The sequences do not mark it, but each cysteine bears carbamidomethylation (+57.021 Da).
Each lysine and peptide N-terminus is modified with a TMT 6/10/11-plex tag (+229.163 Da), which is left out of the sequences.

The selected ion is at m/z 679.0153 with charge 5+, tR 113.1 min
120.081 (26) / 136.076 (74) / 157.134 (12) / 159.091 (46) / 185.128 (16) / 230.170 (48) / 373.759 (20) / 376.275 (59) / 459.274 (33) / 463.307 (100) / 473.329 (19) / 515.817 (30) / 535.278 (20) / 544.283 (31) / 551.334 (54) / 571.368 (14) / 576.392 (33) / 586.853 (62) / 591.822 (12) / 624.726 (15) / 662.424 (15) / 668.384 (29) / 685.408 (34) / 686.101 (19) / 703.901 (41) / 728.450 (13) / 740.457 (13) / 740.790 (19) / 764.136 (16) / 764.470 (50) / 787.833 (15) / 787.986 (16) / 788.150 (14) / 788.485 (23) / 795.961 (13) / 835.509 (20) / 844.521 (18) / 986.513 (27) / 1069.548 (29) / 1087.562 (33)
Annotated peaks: 136.076 immonium Y | 157.134 AI-CO internal | 185.128 AI internal | 230.170 intact tag | 373.759 y(4)^2 | 376.275 y(1) | 459.274 b(6)^2 | 515.817 b(7)^2 | 551.334 b(8)^2 | 586.853 b(9)^2 | 624.726 y(13)^3 | 662.424 y(14)^3 | 668.384 b(10)^2 | 686.101 y(15)^3 | 703.901 b(11)^2 | 740.457 y(16)^3 | 740.790 y(16)^3 iso1 | 764.136 y(17)^3 | 787.986 y(10)^2 | 788.485 y(10)^2 iso1 | 795.961 b(13)^2 | 844.521 y(11)^2
Leading candidate: RPYTVAIAAYALALLGKLEGDRLTK
Probability correct: 99%
PTMs: only the fixed ones; Chemical formula: C148[13C]12H267N36[15N]3O40; Calculated monoisotopic mass: 3390.0371 Da; Precursor error: +0.9 ppm; Bonds covered: 12 of 24; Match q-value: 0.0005; Observed mass: 3390.040 Da; Order not shown by the fragments: R1-A6, G16-D21, R22-T24

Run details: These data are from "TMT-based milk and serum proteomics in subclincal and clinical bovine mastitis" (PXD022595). Sample origin: Bos taurus. Naturally occurring bovine mastitis was studied by quantifying milk and serum proteome changes in healthy cows, cows with subclinical mastitis and cows with clinical mastitis. Samples from individual cows were TMT sixplex labelled together with a pooled internal standard and analysed by shotgun LC-MS/MS; these runs are the serum sets. Recorded for this sample: material: serum. Enzyme: trypsin. Which instrument? Q Exactive.